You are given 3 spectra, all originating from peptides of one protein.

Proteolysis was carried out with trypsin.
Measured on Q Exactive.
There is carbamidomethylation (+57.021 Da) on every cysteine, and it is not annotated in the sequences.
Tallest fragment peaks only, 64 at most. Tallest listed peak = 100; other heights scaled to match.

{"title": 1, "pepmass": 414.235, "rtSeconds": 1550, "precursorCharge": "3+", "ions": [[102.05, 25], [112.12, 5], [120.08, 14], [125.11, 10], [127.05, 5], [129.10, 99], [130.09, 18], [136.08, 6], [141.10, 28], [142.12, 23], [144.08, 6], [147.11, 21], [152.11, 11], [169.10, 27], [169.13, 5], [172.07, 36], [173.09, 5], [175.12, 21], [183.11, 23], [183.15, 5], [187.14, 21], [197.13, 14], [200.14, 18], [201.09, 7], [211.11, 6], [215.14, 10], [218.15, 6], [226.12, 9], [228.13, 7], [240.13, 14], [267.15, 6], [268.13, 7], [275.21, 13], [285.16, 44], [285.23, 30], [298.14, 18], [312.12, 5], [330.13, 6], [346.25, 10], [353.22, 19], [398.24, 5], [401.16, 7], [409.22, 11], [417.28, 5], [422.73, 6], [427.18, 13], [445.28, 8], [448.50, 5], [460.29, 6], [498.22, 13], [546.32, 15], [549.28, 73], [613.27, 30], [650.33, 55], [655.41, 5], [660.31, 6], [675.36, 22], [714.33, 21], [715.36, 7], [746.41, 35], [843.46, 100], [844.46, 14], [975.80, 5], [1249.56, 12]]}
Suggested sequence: LNGLPAEEAAKK
ID confidence: 99%
Assignments: {"102.05": "imm E", "129.10": "y1-18", "130.09": "y1-17", "147.11": "y1", "200.14": "a2", "211.11": "b2-17", "228.13": "b2", "267.15": "b3-18", "268.13": "b3-17", "275.21": "y2", "285.16": "b3", "298.14": "int(PAE)", "312.12": "int(AEE-18)", "330.13": "int(AEE)", "346.25": "y3", "398.24": "b4", "401.16": "int(AEEA)", "417.28": "y4", "427.18": "int(PAEE)", "498.22": "int(PAEEA)", "546.32": "y5", "675.36": "y6", "746.41": "y7", "843.46": "y8"}

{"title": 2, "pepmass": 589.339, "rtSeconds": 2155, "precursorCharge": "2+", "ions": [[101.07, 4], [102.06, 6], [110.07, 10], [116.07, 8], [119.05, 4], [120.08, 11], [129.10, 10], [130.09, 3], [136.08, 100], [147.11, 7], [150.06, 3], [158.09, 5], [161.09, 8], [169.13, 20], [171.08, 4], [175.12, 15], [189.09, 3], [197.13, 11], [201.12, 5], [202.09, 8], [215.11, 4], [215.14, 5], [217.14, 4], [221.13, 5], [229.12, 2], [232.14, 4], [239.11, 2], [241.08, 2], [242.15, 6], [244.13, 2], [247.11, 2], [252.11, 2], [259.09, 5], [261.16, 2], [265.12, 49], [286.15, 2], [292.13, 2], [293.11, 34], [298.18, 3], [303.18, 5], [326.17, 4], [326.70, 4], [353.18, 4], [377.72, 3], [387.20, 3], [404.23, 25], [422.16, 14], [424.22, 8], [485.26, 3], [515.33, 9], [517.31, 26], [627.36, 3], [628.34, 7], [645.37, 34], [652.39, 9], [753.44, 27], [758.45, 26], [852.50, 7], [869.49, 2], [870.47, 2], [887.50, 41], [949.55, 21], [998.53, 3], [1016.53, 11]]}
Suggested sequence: IDPVTHNLIR
ID confidence: 99%
Assignments: {"110.07": "imm H", "158.09": "y1-17", "175.12": "y1", "201.12": "a2", "229.12": "b2", "298.18": "a3", "326.17": "b3", "326.70": "y5(2+)", "515.33": "y4", "652.39": "y5", "753.44": "y6", "852.50": "y7", "949.55": "y8"}
Probably mixed in: YEELQITAGR, 2+, precursor 590.31. Ions: y2 232.14, b2 293.11, y3 303.18, y4 404.23, b3 422.16, y5 517.31, y6 645.37, y7 758.45, y8 887.50

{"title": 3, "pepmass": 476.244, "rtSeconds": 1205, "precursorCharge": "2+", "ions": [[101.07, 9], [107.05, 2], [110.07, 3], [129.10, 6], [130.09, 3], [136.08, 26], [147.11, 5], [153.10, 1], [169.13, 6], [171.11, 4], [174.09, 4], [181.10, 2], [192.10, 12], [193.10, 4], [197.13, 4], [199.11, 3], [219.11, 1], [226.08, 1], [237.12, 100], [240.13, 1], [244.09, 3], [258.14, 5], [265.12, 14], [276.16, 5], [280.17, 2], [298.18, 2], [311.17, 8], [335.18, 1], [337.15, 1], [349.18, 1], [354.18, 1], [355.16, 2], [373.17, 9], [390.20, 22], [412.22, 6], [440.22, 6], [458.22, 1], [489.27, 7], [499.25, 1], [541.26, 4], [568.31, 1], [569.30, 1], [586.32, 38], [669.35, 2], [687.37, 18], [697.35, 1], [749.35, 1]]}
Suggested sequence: TYTPVNEK
ID confidence: 99%
Assignments: {"129.10": "y1-18", "130.09": "y1-17", "136.08": "imm Y", "147.11": "y1", "169.13": "int(PV-28)", "171.11": "int(TP-28)", "181.10": "int(TP-18)", "197.13": "int(PV)", "199.11": "int(TP)", "226.08": "int(NE-18)", "237.12": "a2", "244.09": "int(NE)", "258.14": "y2-18", "265.12": "b2", "276.16": "y2", "280.17": "int(TPV-18)", "298.18": "int(TPV)", "311.17": "int(PVN)", "335.18": "y6-18(2+)", "373.17": "y3-17", "390.20": "y3", "412.22": "int(TPVN)", "440.22": "int(PVNE)", "489.27": "y4", "568.31": "y5-18", "569.30": "y5-17", "586.32": "y5", "669.35": "y6-18", "687.37": "y6"}

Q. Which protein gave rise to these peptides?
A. Electron transfer flavoproteinalpha/beta-subunit (TPE_1252, S5ZMC3, Treponema pedis).

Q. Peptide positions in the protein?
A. IDPVTHNLIR (18-27), TYTPVNEK (233-240), LNGLPAEEAAKK (245-256).

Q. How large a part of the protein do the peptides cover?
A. The peptides include 30 of the 267 residues of the protein (11%).